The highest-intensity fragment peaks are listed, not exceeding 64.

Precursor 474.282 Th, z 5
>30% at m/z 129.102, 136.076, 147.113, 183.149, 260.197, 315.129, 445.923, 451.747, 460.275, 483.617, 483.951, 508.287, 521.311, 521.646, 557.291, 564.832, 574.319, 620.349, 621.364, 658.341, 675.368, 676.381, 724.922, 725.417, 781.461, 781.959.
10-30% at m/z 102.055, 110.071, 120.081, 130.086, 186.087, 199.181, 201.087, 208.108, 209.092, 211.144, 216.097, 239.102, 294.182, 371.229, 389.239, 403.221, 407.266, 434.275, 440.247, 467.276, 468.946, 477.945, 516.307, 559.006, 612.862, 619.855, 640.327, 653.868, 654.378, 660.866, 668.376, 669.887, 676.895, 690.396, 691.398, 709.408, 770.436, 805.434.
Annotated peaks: 147.113 y1; 260.197 y2; 389.239 y3; 460.275 y4; 574.319 y5; 675.368 y6; 564.832 b10(2+); 129.102 y1-H2O; 130.086 y1-NH3; 371.229 y3-H2O; 557.291 y5-NH3; 658.341 y6-NH3; 770.436 y7-H2O; 676.381 y12-NH3(2+); 208.108 b2-H2O; 209.092 b2-NH3; 434.275 b4-H2O; 619.855 b11-H2O(2+); 724.922 b13-H2O(2+); 725.417 b13-NH3(2+); 781.461 b14-H2O(2+); 781.959 b14-NH3(2+); 183.149 int PL-CO; 186.087 int NA; 201.087 int AE; 211.144 int PL; 216.097 int TN; 315.129 int GEQ; 102.055 imm(E); 110.071 imm(H)
Best candidate: QPLLPHKKGEQPLLLTNAELK
Confidence: high, 90%
Modified residues: none
Calculated monoisotopic mass: 2366.3686 Da
Cleavages seen: 7 of 20
Observed mass: 2366.374 Da
Stretches of unproven order: Q1-E10, Q11-L15

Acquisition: Instrument used: Orbitrap Fusion ETD. Fragmentation used: HCD. Source: synthetic peptides.